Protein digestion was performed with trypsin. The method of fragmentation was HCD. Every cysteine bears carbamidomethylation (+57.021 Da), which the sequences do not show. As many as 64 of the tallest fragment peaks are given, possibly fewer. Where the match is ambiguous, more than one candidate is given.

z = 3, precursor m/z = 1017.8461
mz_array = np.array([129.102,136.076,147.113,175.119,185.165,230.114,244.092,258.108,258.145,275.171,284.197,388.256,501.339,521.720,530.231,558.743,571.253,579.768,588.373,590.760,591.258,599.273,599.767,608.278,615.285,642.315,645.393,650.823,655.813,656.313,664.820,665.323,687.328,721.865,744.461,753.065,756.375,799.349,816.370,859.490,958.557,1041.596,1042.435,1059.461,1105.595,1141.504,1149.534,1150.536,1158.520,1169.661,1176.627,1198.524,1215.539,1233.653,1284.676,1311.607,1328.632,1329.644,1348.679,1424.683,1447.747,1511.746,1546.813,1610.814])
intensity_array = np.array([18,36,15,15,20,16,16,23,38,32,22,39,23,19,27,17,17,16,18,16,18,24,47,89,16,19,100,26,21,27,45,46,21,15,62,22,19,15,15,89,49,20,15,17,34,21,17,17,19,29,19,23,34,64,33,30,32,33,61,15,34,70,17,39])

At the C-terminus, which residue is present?
Lysine, i.e. K.

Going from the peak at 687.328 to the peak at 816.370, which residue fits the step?
The gap amounts to 129.042; the matching residue is glutamate (E) at residue mass 129.043.

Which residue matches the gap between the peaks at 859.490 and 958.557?
Gap: 99.067 | Match: valine (V) | Residue mass: 99.068

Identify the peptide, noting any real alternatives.
1. QESKDVEENVGLIVYN(deam)GAM(ox)VDVGSLLQK, near certain, 99%

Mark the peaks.
y1-H2O	129.102
Imm-Y	136.076
y1	147.113
a2	230.114
int. EN	244.092
b2	258.108
y2-NH3	258.145
y2	275.171
int. GLI	284.197
y3	388.256
y4	501.339
b9-NH3++	521.720
b9++	530.231
b10-NH3++	571.253
b10++	579.768
y5	588.373
b11-H2O++	599.273
b11-NH3++	599.767
b11++	608.278
y6	645.393
b12-H2O++	655.813
b12-NH3++	656.313
b12++	664.820
b12++ isotope	665.323
b6	687.328
y7	744.461
y14++	756.375
b7-NH3	799.349
b7	816.370
y8	859.490
y9	958.557
y10-CH4SO	1041.596
b9-NH3	1042.435
b9	1059.461
y10	1105.595
b10-NH3	1141.504
b10	1158.520
y11	1176.627
b11-NH3	1198.524
b11	1215.539
y12	1233.653
y13-CH4SO	1284.676
b12-NH3	1311.607
b12	1328.632
b12 isotope	1329.644
y13	1348.679
b13-NH3	1424.683
y14-CH4SO	1447.747
y14	1511.746
y15-CH4SO	1546.813
y15	1610.814

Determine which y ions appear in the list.
y1, y2, y3, y4, y5, y6, y7, y8, y9, y10, y11, y12, y13, y14 and y15.